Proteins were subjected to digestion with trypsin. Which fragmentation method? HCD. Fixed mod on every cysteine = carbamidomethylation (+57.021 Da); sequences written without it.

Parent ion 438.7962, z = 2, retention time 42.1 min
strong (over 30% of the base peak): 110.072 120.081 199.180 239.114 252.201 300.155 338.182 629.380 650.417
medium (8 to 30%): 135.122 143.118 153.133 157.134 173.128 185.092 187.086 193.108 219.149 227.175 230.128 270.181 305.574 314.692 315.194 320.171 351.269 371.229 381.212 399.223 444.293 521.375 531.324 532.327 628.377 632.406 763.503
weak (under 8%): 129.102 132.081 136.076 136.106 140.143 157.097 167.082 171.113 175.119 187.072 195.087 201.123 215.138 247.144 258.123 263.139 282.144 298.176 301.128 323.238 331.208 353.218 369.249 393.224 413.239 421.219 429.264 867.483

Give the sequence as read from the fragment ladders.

The precursor sits at m/z 438.7962 with charge 2+, so the neutral mass is 875.578 Da.

Reading the y ions from the C-terminus, with water plus a proton (19.018) as the start:
y1 153.133: +134.115 = K(+6.02)
y2 252.201: +99.068 = V
y3 351.269: +99.068 = V
y5 521.375: +170.106 = a gap consistent with A + V, or G + L/I
y6 650.417: +129.042 = E
y7 763.503: +113.086 = L/I
Difference between MH+ and the last y ion: 113.08 = L/I

Take a proton (1.007) as the start and read the b series from the N-terminus:
b2 227.175: +226.168 = maybe L/I + L/I
b? 413.239: +186.064 = a gap consistent with W, or A + D, or E + G

The complement of y 521.375 lies 57.02 from b 413.239: G
The complement of y 351.269 lies 113.08 from b 413.239: L/I

The matched peptide reads LIEGLVVK[Label:13C(6)] and has a calculated mass of 875.579 Da. Telling L from I takes more than these masses.

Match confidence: confident, 99%
Fragment annotation: 153.133 = y1; 252.201 = y2; 351.269 = y3; 521.375 = y5; 650.417 = y6; 763.503 = y7; 227.175 = b2; 413.239 = b4; 135.122 = y1-H2O; 136.106 = y1-NH3; 632.406 = y6-H2O; 199.180 = a2; 270.181 = int GLV; 282.144 = int IEG-H2O; 300.155 = int IEG; 369.249 = int GLVV; 399.223 = int EGLV